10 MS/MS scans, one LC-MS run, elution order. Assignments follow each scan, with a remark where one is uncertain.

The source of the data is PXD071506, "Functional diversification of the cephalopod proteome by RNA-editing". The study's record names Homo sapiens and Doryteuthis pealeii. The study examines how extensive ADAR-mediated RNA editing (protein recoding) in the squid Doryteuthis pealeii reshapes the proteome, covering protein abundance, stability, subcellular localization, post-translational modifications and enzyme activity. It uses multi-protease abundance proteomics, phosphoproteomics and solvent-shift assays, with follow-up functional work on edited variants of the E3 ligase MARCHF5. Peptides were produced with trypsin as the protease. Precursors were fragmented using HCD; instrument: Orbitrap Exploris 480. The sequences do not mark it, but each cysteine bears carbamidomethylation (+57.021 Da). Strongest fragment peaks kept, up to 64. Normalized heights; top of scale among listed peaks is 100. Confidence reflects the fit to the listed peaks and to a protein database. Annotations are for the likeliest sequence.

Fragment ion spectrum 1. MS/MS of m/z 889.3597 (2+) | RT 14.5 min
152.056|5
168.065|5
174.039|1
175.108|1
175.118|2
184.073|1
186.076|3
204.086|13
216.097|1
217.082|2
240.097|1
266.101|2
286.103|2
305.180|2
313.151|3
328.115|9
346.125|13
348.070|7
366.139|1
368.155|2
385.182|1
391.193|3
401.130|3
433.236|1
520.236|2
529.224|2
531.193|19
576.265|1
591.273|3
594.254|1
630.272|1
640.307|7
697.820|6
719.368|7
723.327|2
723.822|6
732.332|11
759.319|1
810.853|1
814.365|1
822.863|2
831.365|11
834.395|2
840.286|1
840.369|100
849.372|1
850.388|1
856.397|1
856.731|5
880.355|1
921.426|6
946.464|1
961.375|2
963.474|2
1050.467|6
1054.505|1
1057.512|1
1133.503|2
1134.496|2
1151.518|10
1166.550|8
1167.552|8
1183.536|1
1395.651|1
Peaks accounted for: y1 (175.118), y3 (391.193), y4 (520.236), y5 (591.273), y6 (719.368), y7 (834.395), y8 (921.426), y9 (1050.467), y10 (1151.518), y10++ (576.265), y11++ (640.307), y12++ (697.820), b2 (217.082), y10-H2O (1133.503), y10-NH3 (1134.496), y13-H3PO4++ (732.332), b3-H3PO4 (286.103), b4-H3PO4 (401.130), b5-H3PO4 (529.224), b6-H3PO4 (630.272), b7-H3PO4 (759.319), b9-H3PO4 (961.375), prec-H3PO4++ (840.369), prec-H2O++ (880.355), internal ESE-H2O (328.115), internal ESE (346.125)
Proposed sequence: SES(+79.97)DKTESDKAESER (0.99)
Mods: phosphorylation on S3 | From protein: Neurofilament protein (NF220, Q25388) | Order not fixed by the main ion series: S1-E2, S13-E14

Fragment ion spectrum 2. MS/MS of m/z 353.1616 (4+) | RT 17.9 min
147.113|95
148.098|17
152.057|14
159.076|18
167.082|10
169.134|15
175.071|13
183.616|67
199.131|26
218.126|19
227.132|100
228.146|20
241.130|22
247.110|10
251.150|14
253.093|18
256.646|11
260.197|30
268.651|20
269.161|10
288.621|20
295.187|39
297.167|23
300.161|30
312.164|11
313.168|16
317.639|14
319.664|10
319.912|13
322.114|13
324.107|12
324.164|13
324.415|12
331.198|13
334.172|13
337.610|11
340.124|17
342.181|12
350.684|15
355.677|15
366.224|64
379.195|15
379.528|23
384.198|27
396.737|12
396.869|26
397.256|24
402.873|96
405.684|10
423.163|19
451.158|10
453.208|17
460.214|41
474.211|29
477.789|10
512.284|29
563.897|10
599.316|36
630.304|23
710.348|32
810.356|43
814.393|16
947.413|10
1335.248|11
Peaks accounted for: y1 (147.113), y2 (260.197), y3 (397.256), y3++ (199.131), y4 (512.284), y4++ (256.646), y5 (599.316), y5++ (300.161), y6++ (350.684), b2 (159.076), b3-H2O (297.167), b4-H3PO4 (384.198), b5-H3PO4++ (241.130), internal SDH-H2O (322.114), internal SDH (340.124), internal SDHI (453.208)
Proposed sequence: SARS(+79.97)PMTSDHIK (0.60); else S(+79.97)ARSPMTSDHIK (0.40)
Positional isomers that this scan does not fully resolve.
From protein: Neurofilament protein (NF220, Q25388)

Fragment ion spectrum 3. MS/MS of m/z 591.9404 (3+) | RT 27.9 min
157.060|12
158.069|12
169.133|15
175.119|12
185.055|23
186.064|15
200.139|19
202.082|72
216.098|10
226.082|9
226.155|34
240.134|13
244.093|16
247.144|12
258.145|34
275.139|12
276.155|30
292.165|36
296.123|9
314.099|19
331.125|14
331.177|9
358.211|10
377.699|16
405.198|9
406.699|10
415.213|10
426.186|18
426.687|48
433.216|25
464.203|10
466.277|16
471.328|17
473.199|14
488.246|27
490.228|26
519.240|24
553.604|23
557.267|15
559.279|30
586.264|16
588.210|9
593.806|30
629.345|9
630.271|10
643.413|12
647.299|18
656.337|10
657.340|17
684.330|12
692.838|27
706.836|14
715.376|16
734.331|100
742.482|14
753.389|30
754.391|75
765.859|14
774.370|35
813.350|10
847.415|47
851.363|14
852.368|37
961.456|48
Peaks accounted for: y2 (276.155), y3 (405.198), y4 (519.240), y5 (647.299), y6 (734.331), y7 (847.415), y8 (961.456), y10++ (593.806), b2 (292.165), b4 (588.210), b6 (813.350), b7++ (464.203), y2-H2O (258.145), y5-NH3 (630.271), y12-H3PO4++ (692.838), y13-H3PO4++ (774.370), b2-NH3 (275.139), b4-H3PO4 (490.228), b6-H3PO4 (715.376), b7-H3PO4++ (415.213), prec-H3PO4+++ (559.279), prec-NH3+++ (586.264), internal SQ (216.098), internal NE-H2O (226.082), internal PK (226.155), internal NE (244.093)
Proposed sequence: KYS(+79.97)EPKNLSQNEEK (0.99)
Mods: phosphorylation on S3 | From protein: Anion exchange protein (Q8I8G6) | Order not fixed by the main ion series: K1-Y2, S3-E4, P5-K6, E13-K14

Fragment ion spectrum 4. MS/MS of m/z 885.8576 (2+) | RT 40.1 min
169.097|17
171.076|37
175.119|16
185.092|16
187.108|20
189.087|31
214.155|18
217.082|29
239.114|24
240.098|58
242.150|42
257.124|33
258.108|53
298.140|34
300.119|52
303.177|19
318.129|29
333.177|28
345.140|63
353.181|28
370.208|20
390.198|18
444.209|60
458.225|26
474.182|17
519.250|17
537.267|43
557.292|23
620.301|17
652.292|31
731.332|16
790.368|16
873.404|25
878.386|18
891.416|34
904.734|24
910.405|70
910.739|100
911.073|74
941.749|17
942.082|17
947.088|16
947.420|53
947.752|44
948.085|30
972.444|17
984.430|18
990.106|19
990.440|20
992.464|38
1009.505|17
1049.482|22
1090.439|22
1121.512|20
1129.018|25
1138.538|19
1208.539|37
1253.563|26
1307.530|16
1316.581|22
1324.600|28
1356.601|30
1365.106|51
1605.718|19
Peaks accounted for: y1 (175.119), y2 (303.177), y4 (519.250), y5 (620.301), y9 (1090.439), b2 (189.087), b3 (318.129), y7-H3PO4 (790.368), y8-H3PO4 (891.416), y9-H3PO4 (992.464), y10-H3PO4 (1121.512), y11-H3PO4 (1208.539), b2-H2O (171.076), b3-H2O (300.119)
Proposed sequence: STEFSETTS(+79.97)TTSEQR (0.80); else STEFSETTST(+79.97)TSEQR (0.15)
Positional isomers that this scan does not fully resolve.
From protein: Clathrin assembly protein AP180 (AP180, Q9U6M6)

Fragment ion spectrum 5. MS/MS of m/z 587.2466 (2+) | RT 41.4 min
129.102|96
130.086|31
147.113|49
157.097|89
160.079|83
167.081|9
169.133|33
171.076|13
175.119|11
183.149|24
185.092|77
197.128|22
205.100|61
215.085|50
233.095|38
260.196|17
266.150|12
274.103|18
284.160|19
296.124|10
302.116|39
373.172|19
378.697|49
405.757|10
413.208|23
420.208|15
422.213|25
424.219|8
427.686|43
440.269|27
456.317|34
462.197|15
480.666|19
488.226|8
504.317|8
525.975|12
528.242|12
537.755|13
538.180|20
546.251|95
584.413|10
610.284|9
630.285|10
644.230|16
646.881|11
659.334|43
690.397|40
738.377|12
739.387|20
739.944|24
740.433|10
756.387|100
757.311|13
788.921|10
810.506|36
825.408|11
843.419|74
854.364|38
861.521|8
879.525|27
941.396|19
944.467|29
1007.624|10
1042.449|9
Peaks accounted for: y1 (147.113), y4 (420.208), y6 (644.230), y7 (757.311), y8 (854.364), y8++ (427.686), y9 (941.396), y10 (1042.449), b2 (233.095), y1-H2O (129.102), y1-NH3 (130.086), y6-H3PO4 (546.251), y7-H3PO4 (659.334), y8-H3PO4 (756.387), y8-H3PO4++ (378.697), y9-H3PO4 (843.419), y9-H3PO4++ (422.213), y9-H2O++ (462.197), y10-H3PO4 (944.467), b2-H2O (215.085), b3-H2O (302.116), a2 (205.100), internal SP-CO (157.097), internal SP-H2O (167.081), internal SP (185.092), internal GSE (274.103)
Proposed sequence: MTSPIGS(+79.97)GSEK (0.95)
Mods: phosphorylation on S7 | From protein: Neurofilament protein (NF220, Q25388) | Order not fixed by the main ion series: G6-S7, G8-E10

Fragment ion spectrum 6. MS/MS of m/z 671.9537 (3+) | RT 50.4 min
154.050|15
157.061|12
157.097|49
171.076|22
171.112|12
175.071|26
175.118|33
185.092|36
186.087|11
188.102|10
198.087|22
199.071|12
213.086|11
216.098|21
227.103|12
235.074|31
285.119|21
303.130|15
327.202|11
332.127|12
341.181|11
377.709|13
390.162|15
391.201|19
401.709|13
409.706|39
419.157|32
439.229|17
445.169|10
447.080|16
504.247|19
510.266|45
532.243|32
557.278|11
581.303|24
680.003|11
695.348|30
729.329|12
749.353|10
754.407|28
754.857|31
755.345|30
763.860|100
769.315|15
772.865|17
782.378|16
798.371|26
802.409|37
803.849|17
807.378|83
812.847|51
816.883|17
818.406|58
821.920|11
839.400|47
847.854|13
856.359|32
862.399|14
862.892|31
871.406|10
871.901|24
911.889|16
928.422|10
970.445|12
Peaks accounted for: y1 (175.118), y3 (439.229), y4 (510.266), y5 (581.303), y6 (695.348), y7 (782.378), y8 (839.400), y9 (970.445), y14++ (812.847), y15++ (856.359), b2 (175.071), b3 (303.130), b4 (390.162), y14-H3PO4++ (763.860), y14-H2O++ (803.849), y15-H3PO4++ (807.378), y15-NH3++ (847.854), y16-H3PO4++ (871.406), y16-NH3++ (911.889), b2-H2O (157.061), b3-H2O (285.119), internal SP-CO (157.097), internal SP (185.092), internal NA (186.087), internal SQ-CO (188.102), internal SQ-H2O (198.087), internal SQ (216.098)
Proposed sequence: SSQSPFRSS(+79.97)MGSNAAYTR (0.50); else SSQSPFRS(+79.97)SMGSNAAYTR (0.45)
Positional isomers that this scan does not fully resolve.

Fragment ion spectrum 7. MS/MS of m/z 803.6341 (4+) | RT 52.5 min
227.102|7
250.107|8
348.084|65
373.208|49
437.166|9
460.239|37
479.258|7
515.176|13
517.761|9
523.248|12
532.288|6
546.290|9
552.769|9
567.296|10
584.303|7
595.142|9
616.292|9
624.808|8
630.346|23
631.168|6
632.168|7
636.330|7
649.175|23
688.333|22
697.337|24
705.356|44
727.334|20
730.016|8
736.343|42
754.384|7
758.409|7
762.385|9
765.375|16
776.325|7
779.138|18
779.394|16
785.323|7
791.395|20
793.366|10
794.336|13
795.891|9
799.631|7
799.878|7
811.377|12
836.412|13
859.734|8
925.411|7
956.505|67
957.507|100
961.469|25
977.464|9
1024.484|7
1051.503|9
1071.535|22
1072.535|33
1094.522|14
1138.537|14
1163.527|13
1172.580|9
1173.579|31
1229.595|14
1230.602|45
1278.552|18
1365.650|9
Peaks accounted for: y5 (523.248), y6 (636.330), y7 (765.375), y8 (836.412), y10 (1051.503), y11 (1138.537), y13 (1365.650), y15++ (795.891), y18++ (961.469), y20++ (1094.522), y20+++ (730.016), b7 (811.377), b8 (925.411), b9 (1024.484), b16+++ (616.292), b7-H2O (793.366), b7-NH3 (794.336), b10-H3PO4++ (532.288), b14-H3PO4++ (762.385), prec-H3PO4++++ (779.138), prec-H3PO4++++ isotope (779.394)
Proposed sequence: RSSS(+79.97)IVTNVHEPPHPQNLSSQAEISSSSR (0.30); else RSS(+79.97)SIVTNVHEPPHPQNLSSQAEISSSSR (0.25); else RS(+79.97)SSIVTNVHEPPHPQNLSSQAEISSSSR (0.20); else RSSSIVT(+79.97)NVHEPPHPQNLSSQAEISSSSR (0.15)
Positional isomers that this scan does not fully resolve.
From protein: Anion exchange protein (A4K8Z5)

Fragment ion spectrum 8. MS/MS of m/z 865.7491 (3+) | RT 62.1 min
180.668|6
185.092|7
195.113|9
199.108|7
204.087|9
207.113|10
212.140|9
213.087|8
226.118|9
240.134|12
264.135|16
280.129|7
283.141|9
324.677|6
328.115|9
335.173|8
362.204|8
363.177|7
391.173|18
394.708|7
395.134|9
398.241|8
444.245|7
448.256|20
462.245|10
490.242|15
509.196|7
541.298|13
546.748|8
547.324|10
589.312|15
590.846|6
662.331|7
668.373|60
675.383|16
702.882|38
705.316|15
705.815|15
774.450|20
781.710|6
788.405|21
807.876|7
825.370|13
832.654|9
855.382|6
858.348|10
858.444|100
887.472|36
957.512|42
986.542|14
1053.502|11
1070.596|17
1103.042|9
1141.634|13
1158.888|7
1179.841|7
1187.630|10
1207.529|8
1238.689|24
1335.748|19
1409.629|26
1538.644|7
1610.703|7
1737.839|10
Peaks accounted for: y4 (362.204), y8 (825.370), y13 (1409.629), y13++ (705.316), y14 (1538.644), y20++ (1053.502), y21++ (1103.042), b4 (391.173), b5 (490.242), b6 (589.312), b8 (788.405), b8++ (394.708), b9 (887.472), b9++ (444.245), b10 (986.542), a3 (226.118), a4 (363.177), a5 (462.245), internal PDD (328.115), internal VVAQ (398.241), y13++ isotope (705.815)
Proposed sequence: (-17.03)-QAAHVVAQVVAEPDDKEDQGYGTGK (0.90)
Mods: cyclisation to pyroglutamate on the N-terminus | From protein: Myosin heavy chain V (MyoV, Q9U487) | Order not fixed by the main ion series: Q1-H4, A7-Q8, P13-E17, D18-Y21, G22-K25

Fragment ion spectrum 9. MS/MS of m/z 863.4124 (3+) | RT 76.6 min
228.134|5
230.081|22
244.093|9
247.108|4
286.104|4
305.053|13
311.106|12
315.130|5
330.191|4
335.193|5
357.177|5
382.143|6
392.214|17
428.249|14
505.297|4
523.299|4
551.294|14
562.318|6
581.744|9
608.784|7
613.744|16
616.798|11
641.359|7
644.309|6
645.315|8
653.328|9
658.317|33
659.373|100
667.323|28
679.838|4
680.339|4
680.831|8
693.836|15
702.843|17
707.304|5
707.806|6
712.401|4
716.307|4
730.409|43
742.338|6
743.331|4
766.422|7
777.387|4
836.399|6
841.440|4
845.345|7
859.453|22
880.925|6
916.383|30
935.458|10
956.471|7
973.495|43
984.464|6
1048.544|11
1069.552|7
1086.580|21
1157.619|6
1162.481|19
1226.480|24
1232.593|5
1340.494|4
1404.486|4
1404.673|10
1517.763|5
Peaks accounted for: y3 (335.193), y4 (392.214), y5 (505.297), y6 (562.318), y7 (659.373), y7++ (330.191), y8 (730.409), y9 (859.453), y10 (973.495), y11 (1086.580), y12 (1157.619), b6 (551.294), b8 (777.387), b10 (935.458), b11 (1048.544), b14++ (716.307), y7-H2O (641.359), y8-H2O (712.401), y9-H2O (841.440), y10-NH3 (956.471), y11-NH3 (1069.552), b13-H3PO4 (1232.593), b13-H3PO4++ (616.798), b14-H3PO4++ (667.323), b14-H2O++ (707.304), b15-H3PO4 (1404.673), b15-H3PO4++ (702.843), b16-H3PO4 (1517.763), b18-H3PO4++ (880.925), a6 (523.299), internal LN (228.134), internal NE (244.093), internal NEA (315.130), internal LNE (357.177), b14-H2O++ isotope (707.806)
Proposed sequence: VGLGSHPESALS(+79.97)DTALNEAPGLGSTK (0.98)
Mods: phosphorylation on S12 | From protein: Anion exchange protein (A4K8Z5) | Order not fixed by the main ion series: V1-H6, P7-E8, S9-A10, S12-T14, S24-K26

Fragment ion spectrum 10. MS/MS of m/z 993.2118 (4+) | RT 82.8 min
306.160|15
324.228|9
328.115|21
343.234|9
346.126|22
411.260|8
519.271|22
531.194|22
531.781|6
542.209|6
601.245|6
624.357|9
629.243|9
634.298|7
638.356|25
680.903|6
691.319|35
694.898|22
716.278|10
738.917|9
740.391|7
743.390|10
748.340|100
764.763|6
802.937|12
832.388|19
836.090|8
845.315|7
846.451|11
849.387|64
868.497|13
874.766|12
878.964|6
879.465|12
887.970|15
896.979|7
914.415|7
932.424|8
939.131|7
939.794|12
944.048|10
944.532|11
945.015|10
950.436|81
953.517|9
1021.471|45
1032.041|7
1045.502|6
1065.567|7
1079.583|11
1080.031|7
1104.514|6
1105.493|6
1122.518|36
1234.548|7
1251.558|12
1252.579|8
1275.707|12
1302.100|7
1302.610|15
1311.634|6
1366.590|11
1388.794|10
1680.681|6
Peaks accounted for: y2 (306.160), y4 (519.271), y5 (634.298), y6 (691.319), y7 (748.340), y8 (849.387), y9 (950.436), y10 (1021.471), y11 (1122.518), y12 (1251.558), y13 (1366.590), b3 (324.228), b4 (411.260), b7 (740.391), b10 (1079.583), b12 (1275.707), b12++ (638.356), b13 (1388.794), b13++ (694.898), b15++ (802.937), b16++ (846.451), b17++ (896.979), b18++ (953.517), y9-H2O (932.424), y11-H2O (1104.514), y11-NH3 (1105.493), b10-NH3++ (531.781), b17-H2O++ (887.970), b20-NH3++ (1032.041), internal DET-H2O (328.115), internal DET (346.126)
Proposed sequence: LPLSSQNKPNPVLSESTLSSIS(+79.97)DEDETATTGGDNVMR (0.30); else LPLSSQNKPNPVLSESTLSS(+79.97)ISDEDETATTGGDNVMR (0.30); else LPLSSQNKPNPVLSESTLS(+79.97)SISDEDETATTGGDNVMR (0.25); else LPLSSQNKPNPVLSEST(+79.97)LSSISDEDETATTGGDNVMR (0.05)
Positional isomers that this scan does not fully resolve.
From protein: Kinesin-like protein unc-104 (B6RJZ4)